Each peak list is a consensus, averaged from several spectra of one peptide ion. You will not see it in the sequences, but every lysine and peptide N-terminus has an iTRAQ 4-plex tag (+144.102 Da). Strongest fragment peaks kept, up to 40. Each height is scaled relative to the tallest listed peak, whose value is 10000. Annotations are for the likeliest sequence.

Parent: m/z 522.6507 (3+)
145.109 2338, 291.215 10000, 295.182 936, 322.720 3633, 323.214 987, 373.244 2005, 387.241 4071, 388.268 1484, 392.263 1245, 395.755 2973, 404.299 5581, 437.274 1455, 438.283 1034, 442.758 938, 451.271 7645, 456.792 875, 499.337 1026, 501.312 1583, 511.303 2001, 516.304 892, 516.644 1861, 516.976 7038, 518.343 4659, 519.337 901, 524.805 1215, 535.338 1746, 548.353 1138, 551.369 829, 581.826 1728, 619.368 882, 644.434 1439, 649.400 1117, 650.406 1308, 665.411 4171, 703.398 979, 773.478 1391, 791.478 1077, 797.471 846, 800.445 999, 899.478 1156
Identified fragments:
tag ion 145.109
y1 291.215
b3²⁺ 322.720
b4²⁺ 387.241
y2 404.299
b5-NH3²⁺ 442.758
b5²⁺ 451.271
y3-NH3 501.312
precursor-H2O³⁺ 516.644
precursor-NH3³⁺ 516.976
y3 518.343
y3 isotope 519.337
b6²⁺ 524.805
b7²⁺ 581.826
b3 644.434
y4 665.411
b4 773.478
Candidates, best first:
  KLNEQFNLK (firm, 99%)
Formula: C63[13C]9H120N17[15N]3O18
Explained intensity: 67%
Residues whose order the peaks leave open: K1-N3

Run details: The sample was prepared from Plasmodium falciparum. Fragmentation was carried out by HCD.